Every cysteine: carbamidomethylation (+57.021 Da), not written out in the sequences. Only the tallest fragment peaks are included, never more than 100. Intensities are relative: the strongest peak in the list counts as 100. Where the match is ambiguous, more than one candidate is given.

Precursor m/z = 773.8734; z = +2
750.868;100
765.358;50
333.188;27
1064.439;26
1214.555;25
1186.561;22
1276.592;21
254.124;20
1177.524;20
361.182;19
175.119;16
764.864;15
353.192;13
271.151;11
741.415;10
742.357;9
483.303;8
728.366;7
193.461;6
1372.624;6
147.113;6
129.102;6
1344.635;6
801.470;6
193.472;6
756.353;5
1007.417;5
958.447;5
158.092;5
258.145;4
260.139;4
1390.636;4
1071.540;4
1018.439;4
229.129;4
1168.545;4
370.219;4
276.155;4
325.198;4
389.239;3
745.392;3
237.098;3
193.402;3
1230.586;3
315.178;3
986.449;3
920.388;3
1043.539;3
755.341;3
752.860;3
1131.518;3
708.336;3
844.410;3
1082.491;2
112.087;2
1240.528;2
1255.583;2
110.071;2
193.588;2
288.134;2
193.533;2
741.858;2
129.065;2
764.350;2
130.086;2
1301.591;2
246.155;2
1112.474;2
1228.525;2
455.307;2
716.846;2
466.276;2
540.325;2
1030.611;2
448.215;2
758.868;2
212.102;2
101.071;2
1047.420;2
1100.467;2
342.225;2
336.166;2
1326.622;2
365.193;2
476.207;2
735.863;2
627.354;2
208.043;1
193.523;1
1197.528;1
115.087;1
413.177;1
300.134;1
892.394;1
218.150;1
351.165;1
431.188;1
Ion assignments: 175.119 [y_1] | 246.155 [y_2] | 361.182 [y_3] | 476.207 [y_4] | 920.388 [y_8] | 1007.417 [y_9] | 1064.439 [y_10] | 1177.524 [y_11] | 1276.592 [y_12] | 716.846 [y_13²⁺] | 271.151 [b_2] | 370.219 [b_3] | 483.303 [b_4] | 540.325 [b_5] | 627.354 [b_6] | 844.410 [b_8] | 958.447 [b_9] | 1071.540 [b_10] | 1186.561 [b_11] | 1301.591 [b_12] | 1372.624 [b_13] | 158.092 [y_1-NH3] | 229.129 [y_2-NH3] | 1047.420 [y_10-NH3] | 708.336 [y_13-NH3²⁺] | 254.124 [b_2-NH3] | 353.192 [b_3-NH3] | 466.276 [b_4-NH3] | 1168.545 [b_11-H2O] | 342.225 [a_3] | 455.307 [a_4] | 1043.539 [a_10] | 1344.635 [a_13] | 764.864 [prec-H2O²⁺] | 765.358 [prec-NH3²⁺] | 258.145 [IGS internal] | 112.087 [imm R-NH3]
Leading candidate: NRVIGSGCNLDS[+27.9949]AR - 0.20 / NRVIGS[+27.9949]GCNLDSAR - 0.05
The doubt is over which residue is modified.
Neutral mass: 1545.732 Da

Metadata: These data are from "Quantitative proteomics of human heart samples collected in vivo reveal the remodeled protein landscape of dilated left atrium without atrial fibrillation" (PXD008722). The sample was sourced from Homo sapiens. Conditions of this sample: material: right atrium biopsy; clinical group: mitral valve regurgitation; fraction: 1. Digestion protease: trypsin. Fragmentation by HCD; spectra measured on Q Exactive.